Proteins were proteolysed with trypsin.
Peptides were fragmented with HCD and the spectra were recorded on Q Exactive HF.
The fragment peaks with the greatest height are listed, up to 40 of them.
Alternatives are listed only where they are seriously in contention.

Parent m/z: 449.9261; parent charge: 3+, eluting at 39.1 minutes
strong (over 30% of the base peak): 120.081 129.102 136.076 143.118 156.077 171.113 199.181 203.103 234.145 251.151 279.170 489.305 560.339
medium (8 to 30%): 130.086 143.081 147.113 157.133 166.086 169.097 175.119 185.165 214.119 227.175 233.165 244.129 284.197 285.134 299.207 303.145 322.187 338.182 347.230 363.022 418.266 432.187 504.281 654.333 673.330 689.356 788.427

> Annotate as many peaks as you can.
120.081 imm. F
234.145 y2
560.339 y6
129.102 y1-H2O
489.305 y5
418.266 y4
689.356 b7
214.119 internal-GGV
347.230 y3
244.129 b2
147.113 y1
504.281 b4
788.427 b8
130.086 y1-NH3

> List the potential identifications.
1. KDFLAGGVAAAISK - firm, 99%

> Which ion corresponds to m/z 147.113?
The ion at m/z 147.113 is y1, corresponding to the last residue (K), charge 1+.